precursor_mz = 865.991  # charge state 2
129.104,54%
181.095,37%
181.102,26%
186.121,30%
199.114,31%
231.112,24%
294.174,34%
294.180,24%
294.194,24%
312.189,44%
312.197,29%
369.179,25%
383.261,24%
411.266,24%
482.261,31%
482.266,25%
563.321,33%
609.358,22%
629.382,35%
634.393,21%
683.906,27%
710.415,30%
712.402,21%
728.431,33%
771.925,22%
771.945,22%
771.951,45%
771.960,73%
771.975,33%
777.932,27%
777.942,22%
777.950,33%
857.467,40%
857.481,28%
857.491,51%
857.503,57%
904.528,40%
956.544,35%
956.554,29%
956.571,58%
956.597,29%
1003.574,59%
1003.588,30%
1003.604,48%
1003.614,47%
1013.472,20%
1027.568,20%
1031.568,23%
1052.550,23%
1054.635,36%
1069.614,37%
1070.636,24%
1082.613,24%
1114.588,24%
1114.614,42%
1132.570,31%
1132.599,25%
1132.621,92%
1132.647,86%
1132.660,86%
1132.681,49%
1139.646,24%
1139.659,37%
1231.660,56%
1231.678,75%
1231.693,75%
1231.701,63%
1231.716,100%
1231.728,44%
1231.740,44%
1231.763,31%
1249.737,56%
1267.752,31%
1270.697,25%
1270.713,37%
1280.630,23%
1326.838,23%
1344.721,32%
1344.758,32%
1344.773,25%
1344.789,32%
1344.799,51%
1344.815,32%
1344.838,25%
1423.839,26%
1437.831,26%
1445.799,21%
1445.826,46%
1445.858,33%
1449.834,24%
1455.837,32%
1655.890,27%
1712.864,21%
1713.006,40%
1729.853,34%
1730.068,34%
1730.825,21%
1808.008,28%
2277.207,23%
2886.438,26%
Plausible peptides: {"STPTLVEVSRSLGKVGT": "very strong"}
Formula: C74H131N21O26 | Share of listed intensity explained: 16% | Bonds covered: 10 of 16 | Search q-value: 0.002 | Protein: Albumin (ALB, P02769) | Position in protein: 442-458 | Protein's organism: Bos taurus | Order taken from the database: S1-T2, S9-L12, G13-K14, G16-T17
Ion assignments:
369.179,b4-H2O+
482.261,b5-H2O+
771.945,y15++
777.950,b15++
857.467,p-NH3++
904.528,y9+
1003.588,y10+
1114.614,y11-H2O+
1132.621,y11+
1231.701,y12+
1270.697,b12+
1344.789,y13+
1437.831,b14-H2O+
1445.826,y14+
1455.837,b14+

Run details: The sample was taken from Homo sapiens. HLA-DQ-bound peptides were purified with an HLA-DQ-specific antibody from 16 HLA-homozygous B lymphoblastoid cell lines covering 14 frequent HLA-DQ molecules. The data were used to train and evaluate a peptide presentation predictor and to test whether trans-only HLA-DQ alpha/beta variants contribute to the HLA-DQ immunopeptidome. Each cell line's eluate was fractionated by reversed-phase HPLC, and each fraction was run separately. HLA-DQ affinity purification with SPVL3 antibody from cell pellets, acid elution, offline C18 RP-HPLC fractionation at pH 2 (2-min fractions), with iRT peptides added; nanoLC C18 gradient, TripleTOF 5600, positive mode IDA with CID. The sample: run type: fraction series; strain: IHW09043; material: HLA-homozygous B lymphoblastoid cells; medium: RPMI with 15% fetal bovine serum and sodium pyruvate; extract: HLA-DQ-bound peptides (SPVL3 antibody affinity eluate); fraction: RP-HPLC fraction 22. No enzymatic digestion preceded the measurement of these peptides. Instrument = TripleTOF 5600.